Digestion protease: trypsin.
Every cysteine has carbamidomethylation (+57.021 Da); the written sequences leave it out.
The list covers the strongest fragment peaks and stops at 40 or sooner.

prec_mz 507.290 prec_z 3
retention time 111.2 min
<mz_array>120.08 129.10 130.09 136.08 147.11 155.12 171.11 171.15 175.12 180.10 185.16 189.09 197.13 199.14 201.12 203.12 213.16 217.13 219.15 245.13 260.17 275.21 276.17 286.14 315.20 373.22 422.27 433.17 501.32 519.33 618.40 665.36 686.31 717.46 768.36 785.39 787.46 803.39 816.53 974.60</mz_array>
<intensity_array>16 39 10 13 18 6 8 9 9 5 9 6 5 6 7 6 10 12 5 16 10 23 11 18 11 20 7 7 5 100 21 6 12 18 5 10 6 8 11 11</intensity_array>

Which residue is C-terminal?
Lysine (K)

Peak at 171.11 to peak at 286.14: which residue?
Measured gap 115.03 versus residue mass 115.03: a match to aspartate (D).

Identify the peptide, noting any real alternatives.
{"IGDLM[Oxidation]GTVVVPFKK": "99%"}

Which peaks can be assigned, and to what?
120.08: immonium F, 129.10: y1-H2O, 130.09: y1-NH3, 147.11: y1, 171.11: b2, 171.15: int(VV-CO), 197.13: int(VP), 199.14: int(VV), 201.12: int(TV), 217.13: int(PF-CO), 245.13: int(PF), 260.17: y4++, 275.21: y2, 276.17: int(FK), 286.14: b3, 373.22: int(PFK), 422.27: y3, 433.17: int(GDLM[Oxidation]), 501.32: y4-H2O, 519.33: y4, 618.40: y5, 686.31: b7-H2O, 717.46: y6, 785.39: b8-H2O, 803.39: b8, 816.53: y7, 974.60: y9

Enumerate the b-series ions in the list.
b2, b3 and b8.

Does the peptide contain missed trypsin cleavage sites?
1 missed, following K13.

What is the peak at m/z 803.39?
m/z 803.39 is identified as b8, representing the first 8 residues (IGDLMGTV), charge 1+.